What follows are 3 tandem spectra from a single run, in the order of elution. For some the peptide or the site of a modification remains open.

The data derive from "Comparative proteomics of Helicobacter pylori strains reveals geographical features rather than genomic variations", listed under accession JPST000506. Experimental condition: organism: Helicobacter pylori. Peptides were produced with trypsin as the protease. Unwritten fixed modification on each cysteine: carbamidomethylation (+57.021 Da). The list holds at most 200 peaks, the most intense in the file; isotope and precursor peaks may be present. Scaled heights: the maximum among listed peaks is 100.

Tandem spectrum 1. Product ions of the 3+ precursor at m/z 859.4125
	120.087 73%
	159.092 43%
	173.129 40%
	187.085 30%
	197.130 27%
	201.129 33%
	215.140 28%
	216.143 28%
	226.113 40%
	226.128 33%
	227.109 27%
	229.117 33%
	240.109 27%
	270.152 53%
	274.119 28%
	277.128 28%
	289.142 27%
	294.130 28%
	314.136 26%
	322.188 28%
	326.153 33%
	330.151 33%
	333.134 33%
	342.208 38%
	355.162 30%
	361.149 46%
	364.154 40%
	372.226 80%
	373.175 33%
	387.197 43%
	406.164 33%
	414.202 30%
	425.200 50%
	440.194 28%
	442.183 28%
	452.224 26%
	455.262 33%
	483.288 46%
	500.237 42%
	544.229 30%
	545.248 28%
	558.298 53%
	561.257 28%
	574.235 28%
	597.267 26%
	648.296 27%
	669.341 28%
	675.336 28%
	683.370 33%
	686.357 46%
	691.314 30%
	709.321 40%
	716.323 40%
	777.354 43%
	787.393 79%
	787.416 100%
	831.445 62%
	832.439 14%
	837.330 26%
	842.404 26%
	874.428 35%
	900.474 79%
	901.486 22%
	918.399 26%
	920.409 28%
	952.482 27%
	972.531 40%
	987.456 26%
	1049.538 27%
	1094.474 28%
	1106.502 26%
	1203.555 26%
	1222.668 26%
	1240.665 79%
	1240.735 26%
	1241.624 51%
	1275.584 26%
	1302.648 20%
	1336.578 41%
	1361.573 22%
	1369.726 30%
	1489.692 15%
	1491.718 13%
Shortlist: not identified
Observed mass: 2575.216 Da

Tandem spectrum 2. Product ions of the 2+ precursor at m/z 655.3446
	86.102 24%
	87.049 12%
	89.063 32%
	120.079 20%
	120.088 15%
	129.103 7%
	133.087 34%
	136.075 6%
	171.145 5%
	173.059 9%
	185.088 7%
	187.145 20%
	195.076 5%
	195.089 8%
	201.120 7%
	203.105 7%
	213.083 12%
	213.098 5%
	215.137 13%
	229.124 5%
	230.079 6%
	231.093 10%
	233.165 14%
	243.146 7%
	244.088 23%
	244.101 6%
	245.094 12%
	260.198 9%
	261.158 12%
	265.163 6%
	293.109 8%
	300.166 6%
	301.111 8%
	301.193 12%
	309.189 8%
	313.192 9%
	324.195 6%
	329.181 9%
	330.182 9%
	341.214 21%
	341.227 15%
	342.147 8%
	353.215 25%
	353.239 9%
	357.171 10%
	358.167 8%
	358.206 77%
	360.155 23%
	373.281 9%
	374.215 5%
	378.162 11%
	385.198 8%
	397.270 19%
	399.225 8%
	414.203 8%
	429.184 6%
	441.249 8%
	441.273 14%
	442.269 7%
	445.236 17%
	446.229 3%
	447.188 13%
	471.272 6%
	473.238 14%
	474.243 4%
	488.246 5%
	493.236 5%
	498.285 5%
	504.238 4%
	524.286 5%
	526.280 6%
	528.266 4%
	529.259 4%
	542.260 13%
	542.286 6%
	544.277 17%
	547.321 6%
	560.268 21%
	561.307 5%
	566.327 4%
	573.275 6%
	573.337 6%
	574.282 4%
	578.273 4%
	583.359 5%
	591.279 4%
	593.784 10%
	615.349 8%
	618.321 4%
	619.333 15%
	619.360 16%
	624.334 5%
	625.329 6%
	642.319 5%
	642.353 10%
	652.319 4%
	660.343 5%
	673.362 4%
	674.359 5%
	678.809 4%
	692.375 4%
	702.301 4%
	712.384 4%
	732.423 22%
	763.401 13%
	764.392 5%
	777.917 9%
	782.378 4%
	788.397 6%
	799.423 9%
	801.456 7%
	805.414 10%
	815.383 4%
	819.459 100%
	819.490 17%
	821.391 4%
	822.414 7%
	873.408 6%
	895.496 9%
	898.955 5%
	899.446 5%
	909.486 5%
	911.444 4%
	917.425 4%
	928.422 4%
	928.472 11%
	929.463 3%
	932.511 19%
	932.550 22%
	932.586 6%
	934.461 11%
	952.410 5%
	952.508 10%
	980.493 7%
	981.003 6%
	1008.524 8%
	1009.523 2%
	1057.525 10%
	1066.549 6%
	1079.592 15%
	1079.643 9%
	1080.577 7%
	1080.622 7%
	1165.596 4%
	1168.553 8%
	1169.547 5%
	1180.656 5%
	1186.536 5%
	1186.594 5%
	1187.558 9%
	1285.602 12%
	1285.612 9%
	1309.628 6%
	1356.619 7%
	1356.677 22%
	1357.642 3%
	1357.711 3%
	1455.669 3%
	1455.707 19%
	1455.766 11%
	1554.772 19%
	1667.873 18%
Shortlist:
* ETFISIMDILK (90%)
PTMs: none | Bond coverage: 9 of 10 | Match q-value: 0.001 | Observed mass: 1308.675 Da
Annotated peaks:
Imm-F	120.079
y1-H2O	129.103
a2	203.105
b2-H2O	213.083
b2	231.093
y2	260.198
y6-NH3^2+	358.206
b3-H2O	360.155
y3	373.281
b3	378.162
internal SIMD	447.188
y4-NH3	471.272
b4-H2O	473.238
b4-H2O 13C	474.243
b5-H2O	560.268
b5	578.273
y5	619.360
b6-H2O	673.362
y6	732.423
y7-H2O	801.456
y7	819.459
b7	822.414
y8	932.550
y10	1180.656

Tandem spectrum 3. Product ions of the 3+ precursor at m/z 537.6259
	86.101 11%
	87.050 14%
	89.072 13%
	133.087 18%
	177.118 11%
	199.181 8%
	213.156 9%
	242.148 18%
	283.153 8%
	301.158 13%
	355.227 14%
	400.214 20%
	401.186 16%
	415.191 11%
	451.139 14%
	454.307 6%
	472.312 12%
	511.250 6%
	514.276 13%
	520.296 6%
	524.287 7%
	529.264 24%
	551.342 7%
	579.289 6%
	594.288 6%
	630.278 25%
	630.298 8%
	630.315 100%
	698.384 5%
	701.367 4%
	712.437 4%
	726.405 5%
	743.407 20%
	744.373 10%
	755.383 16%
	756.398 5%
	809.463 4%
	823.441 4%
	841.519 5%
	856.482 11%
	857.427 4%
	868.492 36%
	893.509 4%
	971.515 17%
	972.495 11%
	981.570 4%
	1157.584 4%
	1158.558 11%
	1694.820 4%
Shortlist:
* AGILVWDLITEVN(-17.03)GK (75%)
Observed mass: 1609.856 Da
Annotated peaks:
b3	242.148
y4	400.214
b5	454.307
y5-H2O	511.250
y5	529.264
y10^2+	579.289
y6	630.315
y7	743.407
y8	856.482
b8	868.492
y9	971.515
b9	981.570
y10	1157.584